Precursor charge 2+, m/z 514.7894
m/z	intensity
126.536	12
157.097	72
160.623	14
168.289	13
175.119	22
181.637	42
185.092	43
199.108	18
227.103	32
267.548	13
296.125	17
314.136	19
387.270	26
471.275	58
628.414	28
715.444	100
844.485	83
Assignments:
- 175.119: y1
- 387.270: y3
- 628.414: y5
- 715.444: y6
- 844.485: y7
- 471.275: y8++
- 185.092: b2
- 314.136: b3
- 296.125: b3-H2O
- 157.097: a2
- 199.108: int. PE-CO
- 227.103: int. PE
Best candidate: SPESIQLVR (0.99)
Elemental formula: C44H77N13O15
Calculated monoisotopic mass: 1027.5662 Da
Bonds covered: 6 of 8

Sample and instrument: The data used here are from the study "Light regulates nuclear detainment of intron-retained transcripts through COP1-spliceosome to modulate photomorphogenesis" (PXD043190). Source organism: Arabidopsis thaliana. The sample: genotype: DCS1 overexpression (YFP tag); treatment: immunoprecipitation bait DCS1 (YFP tag). Cleavage enzyme: trypsin. MS/MS on Orbitrap Fusion, fragmentation by HCD.